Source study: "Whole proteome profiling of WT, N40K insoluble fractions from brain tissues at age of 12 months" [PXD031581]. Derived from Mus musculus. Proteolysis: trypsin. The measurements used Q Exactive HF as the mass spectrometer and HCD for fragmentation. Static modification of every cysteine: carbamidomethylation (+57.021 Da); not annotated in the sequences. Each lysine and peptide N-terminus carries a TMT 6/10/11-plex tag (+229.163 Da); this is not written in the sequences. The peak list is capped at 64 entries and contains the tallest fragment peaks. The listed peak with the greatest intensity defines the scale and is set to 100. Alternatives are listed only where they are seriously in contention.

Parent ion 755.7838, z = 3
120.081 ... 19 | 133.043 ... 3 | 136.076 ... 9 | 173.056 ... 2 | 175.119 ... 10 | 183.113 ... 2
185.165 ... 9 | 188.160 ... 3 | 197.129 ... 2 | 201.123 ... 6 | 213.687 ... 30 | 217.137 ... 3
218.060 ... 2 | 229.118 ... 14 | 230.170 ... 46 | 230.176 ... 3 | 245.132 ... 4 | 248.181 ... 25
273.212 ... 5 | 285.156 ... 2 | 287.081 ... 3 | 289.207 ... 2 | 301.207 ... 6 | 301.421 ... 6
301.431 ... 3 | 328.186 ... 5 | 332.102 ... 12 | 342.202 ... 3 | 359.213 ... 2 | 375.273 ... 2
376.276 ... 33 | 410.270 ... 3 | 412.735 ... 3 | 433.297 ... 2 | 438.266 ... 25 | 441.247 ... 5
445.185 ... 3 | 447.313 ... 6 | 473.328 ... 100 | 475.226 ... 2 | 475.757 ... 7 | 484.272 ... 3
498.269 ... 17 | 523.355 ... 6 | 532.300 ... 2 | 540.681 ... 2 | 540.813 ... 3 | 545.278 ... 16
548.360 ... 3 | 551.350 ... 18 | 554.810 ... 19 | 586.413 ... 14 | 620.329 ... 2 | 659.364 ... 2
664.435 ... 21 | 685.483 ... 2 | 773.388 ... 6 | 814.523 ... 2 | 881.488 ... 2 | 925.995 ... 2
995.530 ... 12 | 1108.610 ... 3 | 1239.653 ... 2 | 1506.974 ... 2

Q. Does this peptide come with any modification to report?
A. The answer is no.

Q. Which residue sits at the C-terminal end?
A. K, lysine.

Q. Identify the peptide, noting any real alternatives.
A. AHILCGNLMLVEVIPK
ID confidence: firm

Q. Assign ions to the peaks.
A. {"y2": 473.33, "tag ion": 230.17, "y1": 376.28, "b2": 438.27, "b4": 664.44, "b8^2": 554.81, "b3": 551.35, "b7^2": 498.27, "int(VE)": 229.12, "y3": 586.41, "b7": 995.53, "int(CGN)": 332.10, "int(VE-28)": 201.12, "b1": 301.21, "a3": 523.36, "b6^2": 441.25, "a1": 273.21, "int(VEV)": 328.19, "int(LM)": 245.13, "b5^2": 412.74, "imm C(cam)": 133.04, "b8": 1108.61, "int(LVE)": 342.20, "int(LCGN)": 445.19, "a2": 410.27, "int(LM-28)": 217.14, "y5": 814.52, "int(GNL)": 285.16, "b6": 881.49, "b9": 1239.65, "y4": 685.48, "int(CG)": 218.06, "b9^2": 620.33}